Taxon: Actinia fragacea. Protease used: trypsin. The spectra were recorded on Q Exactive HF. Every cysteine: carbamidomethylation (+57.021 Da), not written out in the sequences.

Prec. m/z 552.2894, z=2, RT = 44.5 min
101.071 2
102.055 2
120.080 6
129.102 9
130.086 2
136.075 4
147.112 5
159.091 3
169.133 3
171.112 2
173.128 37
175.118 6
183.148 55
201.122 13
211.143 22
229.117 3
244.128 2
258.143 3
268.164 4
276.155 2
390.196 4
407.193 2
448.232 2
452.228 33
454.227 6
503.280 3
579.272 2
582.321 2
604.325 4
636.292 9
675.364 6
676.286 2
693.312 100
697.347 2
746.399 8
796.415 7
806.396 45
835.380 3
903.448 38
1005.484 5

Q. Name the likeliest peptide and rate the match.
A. SIPLGGMCIR, probability 0.99

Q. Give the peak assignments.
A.
int(LG) 171.112
a2 173.128
y1 175.118
int(IP-28) 183.148
b2 201.122
int(IP) 211.143
int(PLG) 268.164
y3 448.232
y8^2+ 452.228
y4 579.272
y5 636.292
y6-17 676.286
y6 693.312
y7 806.396
y8 903.448

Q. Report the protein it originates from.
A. Proteasome subunit beta (LOC116299225, A0A6P8I584, Actinia tenebrosa), residues 141 to 150.

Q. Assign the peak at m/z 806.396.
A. Peak m/z 806.396 -> y7: the last 7 residues (LGGMCIR), charge 1+.

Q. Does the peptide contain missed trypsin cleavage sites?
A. Missed sites: 0.

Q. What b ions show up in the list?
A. b2.